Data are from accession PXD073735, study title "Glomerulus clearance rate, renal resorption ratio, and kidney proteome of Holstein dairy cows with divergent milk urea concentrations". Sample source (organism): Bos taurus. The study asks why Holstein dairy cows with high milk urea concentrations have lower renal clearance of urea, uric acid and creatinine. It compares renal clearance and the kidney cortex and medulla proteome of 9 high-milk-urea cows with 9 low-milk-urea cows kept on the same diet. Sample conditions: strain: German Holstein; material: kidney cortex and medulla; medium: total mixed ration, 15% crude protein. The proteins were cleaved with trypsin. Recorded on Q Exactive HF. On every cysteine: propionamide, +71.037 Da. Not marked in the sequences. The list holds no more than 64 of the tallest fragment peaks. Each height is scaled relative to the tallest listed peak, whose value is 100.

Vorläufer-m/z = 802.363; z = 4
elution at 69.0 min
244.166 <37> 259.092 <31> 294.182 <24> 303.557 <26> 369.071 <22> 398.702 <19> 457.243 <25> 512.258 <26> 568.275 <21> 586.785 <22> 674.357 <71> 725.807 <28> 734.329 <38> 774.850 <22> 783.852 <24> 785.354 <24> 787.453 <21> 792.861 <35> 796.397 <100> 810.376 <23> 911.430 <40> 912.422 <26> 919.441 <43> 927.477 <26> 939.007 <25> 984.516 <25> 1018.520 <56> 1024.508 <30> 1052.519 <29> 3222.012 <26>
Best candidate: QLSQAAASNHSAEDGVAAEEESLDPNQYFK [fairly confident, 90%]
Modified residues: none
Calculated mass: 3205.4436 Da
Explained intensity: 47%
Bond coverage: 8 of 29
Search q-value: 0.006
Measured neutral mass: 3205.423 Da
What each peak is: 259.092 (internal EE), 294.182 (y2), 398.702 (y6^2), 457.243 (b4), 568.275 (y4-17), 725.807 (b15-17^2), 734.329 (b15^2), 774.850 (b16-18^2), 783.852 (b16^2), 785.354 (y13^2), 796.397 (y6), 810.376 (b17-18^2), 911.430 (y7), 1024.508 (y8)